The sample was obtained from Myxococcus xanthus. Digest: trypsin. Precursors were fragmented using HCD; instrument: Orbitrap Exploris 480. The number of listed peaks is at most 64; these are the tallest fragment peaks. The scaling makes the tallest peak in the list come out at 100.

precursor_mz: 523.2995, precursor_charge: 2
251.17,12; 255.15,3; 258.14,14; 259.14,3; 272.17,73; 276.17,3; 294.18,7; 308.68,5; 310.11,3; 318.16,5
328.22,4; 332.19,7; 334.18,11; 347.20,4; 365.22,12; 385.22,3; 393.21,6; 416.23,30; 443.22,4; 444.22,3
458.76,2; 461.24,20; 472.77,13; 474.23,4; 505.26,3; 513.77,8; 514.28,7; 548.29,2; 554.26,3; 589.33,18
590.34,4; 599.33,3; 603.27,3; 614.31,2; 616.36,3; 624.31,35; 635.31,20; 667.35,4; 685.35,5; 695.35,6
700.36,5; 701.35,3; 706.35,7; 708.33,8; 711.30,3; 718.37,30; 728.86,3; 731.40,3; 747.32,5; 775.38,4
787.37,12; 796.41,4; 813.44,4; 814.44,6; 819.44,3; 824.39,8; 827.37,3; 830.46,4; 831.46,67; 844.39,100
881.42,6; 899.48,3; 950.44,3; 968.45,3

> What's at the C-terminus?
It is lysine (K).

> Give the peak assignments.
328.22: b3, 332.19: y3, 416.23: y7++, 443.22: y4-H2O, 472.77: y8++, 589.33: y5, 700.36: y6-H2O, 701.35: y6-NH3, 718.37: y6, 813.44: y7-H2O, 814.44: y7-NH3, 831.46: y7, 899.48: b8

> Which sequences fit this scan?
TLLEKENAK [0.99]

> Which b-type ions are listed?
b3 and b8.

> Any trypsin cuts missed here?
Uncut after K5; total 1.

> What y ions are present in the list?
y3, y5, y6, y7 and y8.